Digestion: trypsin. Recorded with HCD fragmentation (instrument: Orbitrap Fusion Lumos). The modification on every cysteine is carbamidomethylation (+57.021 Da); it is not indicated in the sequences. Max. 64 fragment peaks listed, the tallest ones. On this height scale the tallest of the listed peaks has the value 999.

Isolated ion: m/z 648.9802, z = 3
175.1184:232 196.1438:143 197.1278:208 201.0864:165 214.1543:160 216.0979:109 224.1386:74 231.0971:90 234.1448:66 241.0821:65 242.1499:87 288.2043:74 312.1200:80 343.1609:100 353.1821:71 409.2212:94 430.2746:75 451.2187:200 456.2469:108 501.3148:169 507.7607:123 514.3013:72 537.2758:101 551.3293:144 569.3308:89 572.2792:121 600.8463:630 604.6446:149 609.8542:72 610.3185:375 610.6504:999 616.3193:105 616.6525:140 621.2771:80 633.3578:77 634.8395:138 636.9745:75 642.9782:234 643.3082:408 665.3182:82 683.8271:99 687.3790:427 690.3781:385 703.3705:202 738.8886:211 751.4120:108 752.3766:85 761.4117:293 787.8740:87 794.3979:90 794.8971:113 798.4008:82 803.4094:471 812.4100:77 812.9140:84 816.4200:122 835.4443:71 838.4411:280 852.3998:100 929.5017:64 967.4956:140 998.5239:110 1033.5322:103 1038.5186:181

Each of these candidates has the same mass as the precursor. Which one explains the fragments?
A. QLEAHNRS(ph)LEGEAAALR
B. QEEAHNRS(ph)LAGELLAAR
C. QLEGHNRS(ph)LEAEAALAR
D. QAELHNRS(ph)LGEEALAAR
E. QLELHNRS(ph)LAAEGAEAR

A, that is, QLEAHNRS(ph)LEGEAAALR. Ion matches (b and y): 11 for A, 2 for B, 6 for C, 6 for D and 4 for E.

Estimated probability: 0.99
Assignments: y1 at 175.1184 | a2 at 214.1543 | b2-H2O at 224.1386 | b2 at 242.1499 | y2 at 288.2043 | EAAA internal at 343.1609 | b3-H2O at 353.1821 | y4 at 430.2746 | y9-H2O²⁺ at 456.2469 | y5 at 501.3148 | p-H3PO4³⁺ at 616.3193 | p-H3PO4³⁺+i at 616.6525 | y12-H3PO4²⁺ at 634.8395 | p-H2O³⁺ at 642.9782 | p-NH3³⁺ at 643.3082 | y12²⁺ at 683.8271 | y7 at 687.3790 | y13-H3PO4²⁺ at 703.3705 | y14-H3PO4²⁺ at 738.8886 | y14²⁺ at 787.8740 | y15-H3PO4²⁺ at 803.4094 | y8 at 816.4200 | y15²⁺ at 852.3998 | y9 at 929.5017 | y10-H3PO4 at 998.5239
Probably mixed in: EEAESTLQSFR, charge 2, m/z 648.81; its peaks: y3 at 409.2212 | y4 at 537.2758 | y6 at 751.4120 | y7 at 838.4411 | y9 at 1038.5186